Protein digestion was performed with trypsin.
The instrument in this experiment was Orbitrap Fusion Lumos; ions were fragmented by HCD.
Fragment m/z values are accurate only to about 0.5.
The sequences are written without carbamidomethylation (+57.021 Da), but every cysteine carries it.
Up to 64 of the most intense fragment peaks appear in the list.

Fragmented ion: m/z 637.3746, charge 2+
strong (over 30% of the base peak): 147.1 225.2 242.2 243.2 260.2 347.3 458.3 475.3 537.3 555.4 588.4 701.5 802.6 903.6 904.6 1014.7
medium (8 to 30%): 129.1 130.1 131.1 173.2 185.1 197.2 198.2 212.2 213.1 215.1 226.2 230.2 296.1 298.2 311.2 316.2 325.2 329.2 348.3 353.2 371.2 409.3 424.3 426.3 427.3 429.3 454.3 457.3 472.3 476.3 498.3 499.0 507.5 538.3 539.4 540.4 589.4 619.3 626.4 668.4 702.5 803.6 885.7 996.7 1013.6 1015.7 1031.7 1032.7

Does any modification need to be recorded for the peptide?
Yes, the peptide bears acetylation on the N-terminus.

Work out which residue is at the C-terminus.
K, that is, lysine.

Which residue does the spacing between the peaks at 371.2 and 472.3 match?
The gap is 101.1, which matches threonine (T), residue mass 101.0.

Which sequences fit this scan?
{"[+42.0106]-SLQTTLIQSIK": 0.99}

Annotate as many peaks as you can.
ion	m/z
y1-18	129.1
b1	130.1
y1	147.1
a2	215.1
b2-18	225.2
y2-18	242.2
y2	260.2
y3-18	329.2
y3	347.3
b3-18	353.2
b3	371.2
b4-18	454.3
y4-18	457.3
y4-17	458.3
b4	472.3
y4	475.3
y4+i	476.3
y5	588.4
y5+i	589.4
b6-18	668.4
y6	701.5
y6+i	702.5
y7	802.6
y7+i	803.6
y8	903.6
y8+i	904.6
b9-18	996.7
y9-18	1013.6
b9	1014.7
b9+i	1015.7
y9	1031.7
y9+i	1032.7

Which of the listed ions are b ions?
b1, b3, b4 and b9.